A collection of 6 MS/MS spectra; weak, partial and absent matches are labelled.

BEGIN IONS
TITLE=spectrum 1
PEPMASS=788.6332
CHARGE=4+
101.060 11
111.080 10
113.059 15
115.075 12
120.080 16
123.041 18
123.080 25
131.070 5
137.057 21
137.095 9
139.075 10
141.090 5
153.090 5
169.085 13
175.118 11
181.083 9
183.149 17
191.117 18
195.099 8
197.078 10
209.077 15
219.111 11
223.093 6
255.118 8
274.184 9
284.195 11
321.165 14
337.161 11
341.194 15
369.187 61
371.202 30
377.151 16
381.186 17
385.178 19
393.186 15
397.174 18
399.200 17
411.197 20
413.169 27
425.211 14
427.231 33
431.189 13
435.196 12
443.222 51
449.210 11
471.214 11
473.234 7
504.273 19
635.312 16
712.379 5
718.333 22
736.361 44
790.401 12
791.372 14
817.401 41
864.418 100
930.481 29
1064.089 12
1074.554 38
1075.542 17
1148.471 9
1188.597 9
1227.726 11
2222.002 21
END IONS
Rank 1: AFADALEVIPMALSENSGM[Oxidation]NPIQTMTEVR (confidence 0.55); or AFADALEVIPM[Oxidation]ALSENSGMNPIQTMTEVR (confidence 0.35)
The site of the modification is ambiguous.
Peak identities under the best match:
mz,ion
120.08,imm. F
175.12,y(1)
191.12,a(2)
219.11,b(2)
274.18,y(2)
504.27,y(4)
635.31,y(5)
718.33,b(7)
736.36,y(6)
817.40,b(8)
864.42,y(7)
930.48,b(9)
1074.55,y(9)
1188.60,y(10)
2222.00,y(20)

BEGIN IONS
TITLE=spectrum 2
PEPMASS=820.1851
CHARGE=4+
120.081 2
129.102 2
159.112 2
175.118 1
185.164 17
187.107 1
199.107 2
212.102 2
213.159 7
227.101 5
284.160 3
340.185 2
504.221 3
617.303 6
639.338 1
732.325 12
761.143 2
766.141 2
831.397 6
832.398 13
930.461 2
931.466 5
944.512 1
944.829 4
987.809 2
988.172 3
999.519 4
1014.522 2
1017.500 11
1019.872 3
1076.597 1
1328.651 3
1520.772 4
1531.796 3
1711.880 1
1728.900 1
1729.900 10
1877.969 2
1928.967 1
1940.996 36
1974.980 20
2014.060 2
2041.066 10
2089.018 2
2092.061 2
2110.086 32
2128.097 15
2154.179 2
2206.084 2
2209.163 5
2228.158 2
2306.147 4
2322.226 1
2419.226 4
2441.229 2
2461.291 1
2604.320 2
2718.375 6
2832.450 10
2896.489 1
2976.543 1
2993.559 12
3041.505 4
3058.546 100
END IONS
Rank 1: [Acetyl]-AGLAGPAKPSLALNPQEDSQFEKALTQIQGR (confidence 0.60); or something else (confidence 0.40)
Peak identities:
mz,ion
120.08,imm. F
175.12,y(1)
284.16,b(3)
1076.60,b(12)
1974.98,y(17)
2089.02,y(18)
2976.54,y(28)-H2O

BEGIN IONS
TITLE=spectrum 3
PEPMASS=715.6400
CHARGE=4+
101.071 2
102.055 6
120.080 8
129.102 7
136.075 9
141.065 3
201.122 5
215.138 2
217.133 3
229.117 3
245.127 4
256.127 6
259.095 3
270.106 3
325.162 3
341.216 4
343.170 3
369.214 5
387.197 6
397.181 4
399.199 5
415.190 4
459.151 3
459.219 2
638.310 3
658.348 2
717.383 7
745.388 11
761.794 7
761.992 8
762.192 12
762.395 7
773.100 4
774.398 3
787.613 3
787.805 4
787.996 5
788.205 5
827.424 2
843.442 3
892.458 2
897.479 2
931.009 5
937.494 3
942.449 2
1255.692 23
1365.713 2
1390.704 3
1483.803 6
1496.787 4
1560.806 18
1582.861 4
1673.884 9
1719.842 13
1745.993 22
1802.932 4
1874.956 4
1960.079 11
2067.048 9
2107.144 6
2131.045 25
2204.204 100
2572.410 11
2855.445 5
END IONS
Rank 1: GTEPSALPFVDPNARPLAPEVSIKTPR (confidence 0.90)
Modifications: none
Error: +0.6 ppm
Peak identities:
mz,ion
102.06,imm. E
120.08,imm. F
141.07,b(2)-H2O
256.13,int(PSA)
270.11,b(3)-H2O
459.22,int(PFVD)
638.31,b(7)-H2O
773.10,y(21)³⁺
931.01,y(17)²⁺
1745.99,y(16)
1960.08,y(18)
2107.14,y(19)
2204.20,y(20)
2572.41,y(24)

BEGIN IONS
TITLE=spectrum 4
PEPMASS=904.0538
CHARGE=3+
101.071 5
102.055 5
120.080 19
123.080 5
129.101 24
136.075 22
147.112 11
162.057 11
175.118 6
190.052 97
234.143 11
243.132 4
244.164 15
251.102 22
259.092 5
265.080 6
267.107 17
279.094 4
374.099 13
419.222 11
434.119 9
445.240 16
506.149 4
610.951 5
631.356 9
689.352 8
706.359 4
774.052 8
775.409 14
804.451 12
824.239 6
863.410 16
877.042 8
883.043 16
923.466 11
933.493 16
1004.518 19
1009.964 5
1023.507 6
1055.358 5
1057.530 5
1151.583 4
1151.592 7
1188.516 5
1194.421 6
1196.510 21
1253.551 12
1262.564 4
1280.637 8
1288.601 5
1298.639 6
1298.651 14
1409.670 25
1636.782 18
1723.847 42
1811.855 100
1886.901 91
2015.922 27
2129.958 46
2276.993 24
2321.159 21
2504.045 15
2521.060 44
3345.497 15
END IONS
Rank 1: [Acetyl]-M[Oxidation]EDM[Oxidation]NEYSNIEEFAEGSKINASK (confidence 0.99)
Modifications: acetylation on the N-terminus, oxidation on M1 and oxidation on M4
Error: -1.0 ppm
Peak identities:
mz,ion
102.06,imm. E
120.08,imm. F
129.10,y(1)-H2O
136.08,imm. Y
147.11,y(1)
162.06,a(1)
190.05,b(1)
234.14,y(2)
243.13,int(IE)
251.10,int(YS)
259.09,int(EE)
419.22,y(4)
434.12,b(3)
506.15,int(EDM[Oxidation]N)
804.45,y(8)
824.24,b(6)
933.49,y(9)
1004.52,y(10)
1151.59,y(11)
1196.51,y(21)²⁺
1280.64,y(12)
1409.67,y(13)
1723.85,y(16)
1886.90,y(17)
2015.92,y(18)
2129.96,y(19)
2276.99,y(20)
2504.05,y(22)-NH3
2521.06,y(22)

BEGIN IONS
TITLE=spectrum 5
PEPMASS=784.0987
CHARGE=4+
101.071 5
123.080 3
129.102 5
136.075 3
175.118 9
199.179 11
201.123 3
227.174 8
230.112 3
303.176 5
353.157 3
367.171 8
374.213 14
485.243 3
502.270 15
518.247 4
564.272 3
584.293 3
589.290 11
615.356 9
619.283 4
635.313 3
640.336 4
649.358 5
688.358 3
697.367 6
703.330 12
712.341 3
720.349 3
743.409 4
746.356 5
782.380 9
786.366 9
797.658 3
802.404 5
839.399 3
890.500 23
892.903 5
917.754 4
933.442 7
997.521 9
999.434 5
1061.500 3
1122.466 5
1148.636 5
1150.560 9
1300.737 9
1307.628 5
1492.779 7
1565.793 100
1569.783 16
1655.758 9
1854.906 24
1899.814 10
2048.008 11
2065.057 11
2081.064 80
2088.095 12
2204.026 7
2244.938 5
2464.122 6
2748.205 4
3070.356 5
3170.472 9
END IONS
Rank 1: TQWKRPSPDDDLTDEDNDDM[Oxidation]QLQAQR (confidence 0.90)
Modifications: oxidation on M20
Error: -1.1 ppm
Peak identities:
mz,ion
101.07,imm. Q
175.12,y(1)
230.11,b(2)
303.18,y(2)
374.21,y(3)
485.24,y(4)-NH3
502.27,y(4)
615.36,y(5)
720.35,b(12)²⁺
743.41,y(6)
797.66,b(20)³⁺
892.90,b(15)²⁺
1122.47,b(19)²⁺
1655.76,b(14)
1899.81,b(16)

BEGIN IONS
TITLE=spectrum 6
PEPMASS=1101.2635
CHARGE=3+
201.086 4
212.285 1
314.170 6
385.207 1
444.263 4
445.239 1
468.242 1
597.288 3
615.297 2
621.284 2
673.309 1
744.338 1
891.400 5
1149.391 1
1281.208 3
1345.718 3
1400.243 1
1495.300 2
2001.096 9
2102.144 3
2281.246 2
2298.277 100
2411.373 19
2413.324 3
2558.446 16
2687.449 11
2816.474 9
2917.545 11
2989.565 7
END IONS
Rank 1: AELATEEFLPVTPILEGFVILRKNPNYDL (confidence 0.90)
Modifications: none
Error: +1.2 ppm
Peak identities:
mz,ion
201.09,b(2)
314.17,b(3)
385.21,b(4)
468.24,b(5)-H2O
597.29,b(6)-H2O
615.30,b(6)
621.28,y(5)
744.34,b(7)
891.40,b(8)
1400.24,y(24)-NH3²⁺
2001.10,y(17)
2102.14,y(18)
2281.25,y(20)-NH3
2298.28,y(20)
2411.37,y(21)
2558.45,y(22)
2687.45,y(23)
2816.47,y(24)
2917.55,y(25)

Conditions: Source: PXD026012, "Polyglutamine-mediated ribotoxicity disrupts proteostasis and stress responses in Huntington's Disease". Species in the dataset: Homo sapiens and Mus musculus. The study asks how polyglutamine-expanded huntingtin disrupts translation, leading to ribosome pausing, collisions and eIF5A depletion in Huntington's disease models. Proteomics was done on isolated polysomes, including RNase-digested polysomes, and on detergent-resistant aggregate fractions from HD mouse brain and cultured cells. Polysome or detergent-resistant aggregate proteins precipitated with methanol-chloroform, reduced, alkylated and trypsin digested in urea. Peptides were separated by nanoLC on a C18 EASY-Spray column and analysed by data-dependent MS/MS on a Q Exactive Plus or Orbitrap Elite. Protein cleavage by trypsin. The software merged each recognised isotope cluster into one peak at charge 1.